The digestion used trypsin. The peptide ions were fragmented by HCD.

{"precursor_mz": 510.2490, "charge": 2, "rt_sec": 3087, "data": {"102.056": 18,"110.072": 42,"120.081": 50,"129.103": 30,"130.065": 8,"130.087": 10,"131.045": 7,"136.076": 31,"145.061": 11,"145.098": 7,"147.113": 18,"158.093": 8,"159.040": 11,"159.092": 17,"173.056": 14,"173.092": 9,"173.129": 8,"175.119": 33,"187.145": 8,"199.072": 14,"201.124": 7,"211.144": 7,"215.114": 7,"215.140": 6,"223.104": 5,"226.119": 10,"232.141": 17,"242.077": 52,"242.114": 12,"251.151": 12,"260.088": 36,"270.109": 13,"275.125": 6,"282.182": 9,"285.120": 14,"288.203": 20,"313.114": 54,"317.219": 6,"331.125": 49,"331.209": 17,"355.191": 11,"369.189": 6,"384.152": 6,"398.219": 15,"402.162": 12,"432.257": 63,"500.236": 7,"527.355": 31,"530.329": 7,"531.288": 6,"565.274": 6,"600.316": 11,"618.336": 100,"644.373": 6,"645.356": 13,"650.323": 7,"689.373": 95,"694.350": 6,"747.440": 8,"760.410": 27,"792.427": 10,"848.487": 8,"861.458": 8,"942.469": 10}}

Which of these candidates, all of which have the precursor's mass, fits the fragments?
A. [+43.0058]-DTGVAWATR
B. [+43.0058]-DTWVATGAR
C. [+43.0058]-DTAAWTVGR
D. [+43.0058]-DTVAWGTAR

Answer: C
Matched fragment ions of the b and y series: 5 for A, 5 for B, 12 for C and 5 for D.

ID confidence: 0.99
Fragment annotation:
- 131.045: a1
- 145.098: int TA-28
- 158.093: y1-17
- 159.040: b1
- 159.092: imm. W
- 173.092: int TA
- 173.129: int TV-28
- 175.119: y1
- 201.124: int TV
- 215.114: y2-17
- 232.141: y2
- 242.077: b2-18
- 260.088: b2
- 313.114: b3-18
- 331.125: b3
- 331.209: y3
- 384.152: b4-18
- 402.162: b4
- 432.257: y4
- 618.336: y5
- 689.373: y6
- 760.410: y7
- 861.458: y8